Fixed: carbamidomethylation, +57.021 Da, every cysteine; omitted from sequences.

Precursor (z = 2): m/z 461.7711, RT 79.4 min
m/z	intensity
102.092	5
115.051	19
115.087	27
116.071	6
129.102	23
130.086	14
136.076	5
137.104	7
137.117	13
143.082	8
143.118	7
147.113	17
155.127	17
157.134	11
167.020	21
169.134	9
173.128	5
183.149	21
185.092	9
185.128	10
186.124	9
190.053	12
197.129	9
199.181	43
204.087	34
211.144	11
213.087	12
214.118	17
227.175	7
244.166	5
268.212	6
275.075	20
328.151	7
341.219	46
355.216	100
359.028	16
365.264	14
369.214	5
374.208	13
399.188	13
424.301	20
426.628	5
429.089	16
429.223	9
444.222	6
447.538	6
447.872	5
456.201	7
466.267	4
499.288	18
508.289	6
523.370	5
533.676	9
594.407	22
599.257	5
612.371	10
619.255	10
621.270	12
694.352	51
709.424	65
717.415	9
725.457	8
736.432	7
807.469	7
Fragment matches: 115.051 is b1 | 129.102 is y1-H2O | 130.086 is y1-NH3 | 147.113 is y1 | 186.124 is a2 | 214.118 is b2 | 244.166 is y2 | 341.219 is y3 | 355.216 is y7 2+ | 369.214 is internal-PIGT | 466.267 is internal-PIGTP | 499.288 is y5 | 612.371 is y6 | 709.424 is y7
Peptide matches:
#1 (carb)-AVPIGTPPK	99%
PTMs: carbamylation on the N-terminus
Formula: C42H71N11O12
Explained intensity: 36%
Backbone bonds with an ion: 7 of 8

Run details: Source organism: Homo sapiens. The peptides come from proteins digested with trypsin. The technique used to fragment the peptides was HCD.